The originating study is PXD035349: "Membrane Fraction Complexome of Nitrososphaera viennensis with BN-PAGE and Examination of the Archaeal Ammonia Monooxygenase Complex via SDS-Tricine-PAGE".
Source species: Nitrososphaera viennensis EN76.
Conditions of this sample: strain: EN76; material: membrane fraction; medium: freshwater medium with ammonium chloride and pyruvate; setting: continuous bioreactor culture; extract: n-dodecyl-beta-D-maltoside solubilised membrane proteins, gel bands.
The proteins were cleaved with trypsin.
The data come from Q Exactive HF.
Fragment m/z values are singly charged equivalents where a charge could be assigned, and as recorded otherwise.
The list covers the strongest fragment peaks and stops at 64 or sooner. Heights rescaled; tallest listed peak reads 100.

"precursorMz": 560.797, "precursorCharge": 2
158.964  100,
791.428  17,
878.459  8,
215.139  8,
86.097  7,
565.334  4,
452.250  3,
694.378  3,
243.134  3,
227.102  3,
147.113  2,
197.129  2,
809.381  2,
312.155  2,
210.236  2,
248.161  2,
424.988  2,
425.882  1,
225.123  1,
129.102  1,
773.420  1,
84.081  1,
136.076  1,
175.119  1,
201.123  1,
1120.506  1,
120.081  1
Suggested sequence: ELSPELGFTK [0.99]
Mods: none | Molecular formula: C51H81N11O17 | Calculated mass: 1119.5812 Da | Explained intensity: 36% | Species: Nitrososphaera viennensis | Observed mass: 1119.579 Da
Fragment matches:
y7: 791.428
y8: 878.459
a2: 215.139
imm. L/I: 86.097
y5: 565.334
y4: 452.250
y6: 694.378
b2: 243.134
y1: 147.113
b3-18: 312.155
y2: 248.161
b2-18: 225.123
y1-18: 129.102
y7-18: 773.420
imm. K-17: 84.081
imm. F: 120.081